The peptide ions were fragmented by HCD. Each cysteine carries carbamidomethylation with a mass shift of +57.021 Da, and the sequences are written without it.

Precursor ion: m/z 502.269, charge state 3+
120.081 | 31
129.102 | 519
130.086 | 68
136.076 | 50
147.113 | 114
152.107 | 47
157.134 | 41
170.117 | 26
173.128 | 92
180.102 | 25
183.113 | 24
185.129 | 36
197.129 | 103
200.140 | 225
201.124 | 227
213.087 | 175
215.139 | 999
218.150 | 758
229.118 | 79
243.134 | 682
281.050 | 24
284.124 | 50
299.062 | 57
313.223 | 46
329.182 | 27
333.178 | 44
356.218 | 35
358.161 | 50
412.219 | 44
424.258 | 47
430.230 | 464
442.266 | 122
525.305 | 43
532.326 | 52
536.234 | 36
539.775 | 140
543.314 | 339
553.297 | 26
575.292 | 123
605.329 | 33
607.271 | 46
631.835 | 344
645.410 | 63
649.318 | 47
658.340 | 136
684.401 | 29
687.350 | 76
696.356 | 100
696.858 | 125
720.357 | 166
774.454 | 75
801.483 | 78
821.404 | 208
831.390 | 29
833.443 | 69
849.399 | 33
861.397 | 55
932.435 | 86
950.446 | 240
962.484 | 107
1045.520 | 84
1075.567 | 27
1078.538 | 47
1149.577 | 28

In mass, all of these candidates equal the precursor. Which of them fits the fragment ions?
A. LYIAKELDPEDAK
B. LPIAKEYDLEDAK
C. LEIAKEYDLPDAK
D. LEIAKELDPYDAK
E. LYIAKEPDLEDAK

Selected: C, LEIAKEYDLPDAK. Matching b and y ions: 4 for A, 5 for B, 18 for C, 14 for D and 5 for E.

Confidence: 99%
Assigned peaks: 215.139 is a2+, 218.150 is y2+, 243.134 is b2+, 129.102 is y1-H2O+, 430.230 is y4+, 631.835 is y11++, 543.314 is y5+, 950.446 is y8+, 201.124 is y2-NH3+, 200.140 is y2-H2O+, 821.404 is y7+, 213.087 is int. PD, 539.775 is y9++, 658.340 is y6+, 696.858 is y12++ iso1, 575.292 is y10++, 442.266 is int. EIAK, 147.113 is y1+, 962.484 is b8+, 696.356 is y12++, 932.435 is y8-H2O+, 229.118 is int. DL, 687.350 is y12-H2O++, 130.086 is y1-NH3+, 284.124 is int. PDA, 136.076 is Y immonium, 1078.538 is y9+, 313.223 is int. IAK, 412.219 is y4-H2O+, 333.178 is y3+, 525.305 is y5-H2O+, 157.134 is int. IA-CO, 536.234 is int. KEYD, 185.129 is int. IA, 356.218 is b3+, 1149.577 is y10+, 1075.567 is b9+, 329.182 is int. AKE